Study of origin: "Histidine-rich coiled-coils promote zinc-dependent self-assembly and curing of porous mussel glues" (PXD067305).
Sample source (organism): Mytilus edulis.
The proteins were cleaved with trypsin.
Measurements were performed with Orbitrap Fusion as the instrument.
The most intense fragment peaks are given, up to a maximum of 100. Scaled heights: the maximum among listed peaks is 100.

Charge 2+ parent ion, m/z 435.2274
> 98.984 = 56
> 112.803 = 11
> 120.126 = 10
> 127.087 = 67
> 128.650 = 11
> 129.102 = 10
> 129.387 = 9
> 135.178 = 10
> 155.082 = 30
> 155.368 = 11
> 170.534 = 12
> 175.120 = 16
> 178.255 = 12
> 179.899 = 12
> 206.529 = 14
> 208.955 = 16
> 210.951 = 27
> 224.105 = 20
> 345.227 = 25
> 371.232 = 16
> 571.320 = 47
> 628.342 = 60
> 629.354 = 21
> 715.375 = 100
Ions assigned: 175.120 = y1 +R, 345.227 = y3 +GL, 571.320 = y5 +PQ(+0.98), 628.342 = y6 +G, 715.375 = y7 +S, 155.082 = b2 +GP, 224.105 = b3-18, 127.087 = a2
Candidate: GPSGPQ(+0.98)GLR
How sure: 98%
Modifications: deamidation on Q6
Elemental formula: C36H60N12O13
Calculated mass: 868.4403 Da
Bond coverage: 5 of 8
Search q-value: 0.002
Observed mass: 868.440 Da
Stretches of unproven order: G1-P2, P5-Q6, G7-L8